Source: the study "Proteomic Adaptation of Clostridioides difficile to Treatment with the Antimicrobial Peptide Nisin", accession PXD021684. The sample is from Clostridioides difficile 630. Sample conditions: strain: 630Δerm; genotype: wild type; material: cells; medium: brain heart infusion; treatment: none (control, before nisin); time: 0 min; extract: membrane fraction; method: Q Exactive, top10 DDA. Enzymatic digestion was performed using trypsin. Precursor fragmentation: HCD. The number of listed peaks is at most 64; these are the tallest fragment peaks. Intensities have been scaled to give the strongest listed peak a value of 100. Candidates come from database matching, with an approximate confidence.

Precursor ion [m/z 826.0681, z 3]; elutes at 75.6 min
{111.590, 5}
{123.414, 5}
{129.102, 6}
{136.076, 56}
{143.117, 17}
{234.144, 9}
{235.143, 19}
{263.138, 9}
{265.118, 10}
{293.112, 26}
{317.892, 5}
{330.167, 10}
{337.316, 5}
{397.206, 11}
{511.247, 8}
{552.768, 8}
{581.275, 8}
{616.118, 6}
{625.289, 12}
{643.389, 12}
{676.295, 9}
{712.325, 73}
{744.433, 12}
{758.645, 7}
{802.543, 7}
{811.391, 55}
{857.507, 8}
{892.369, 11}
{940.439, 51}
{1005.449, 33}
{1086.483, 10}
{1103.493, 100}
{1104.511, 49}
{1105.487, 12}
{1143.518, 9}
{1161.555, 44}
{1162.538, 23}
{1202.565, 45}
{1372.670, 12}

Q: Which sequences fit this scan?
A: ESIVM(ox)N(deam)GSGLVGIVYEVSNNYSK
Probability correct: 0.90

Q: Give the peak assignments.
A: {"129.102": "y1-H2O", "136.076": "Y immonium", "234.144": "y2", "235.143": "int(VY-CO)", "263.138": "int(VY)", "265.118": "int(YE-CO)", "293.112": "int(YE)", "330.167": "b3", "397.206": "y3", "511.247": "y4", "625.289": "y5", "712.325": "y6", "811.391": "y7", "892.369": "b9", "940.439": "y8", "1005.449": "b10", "1086.483": "y9-NH3", "1103.493": "y9", "1104.511": "b11", "1143.518": "b12-H2O", "1161.555": "b12", "1202.565": "y10", "1372.670": "y12"}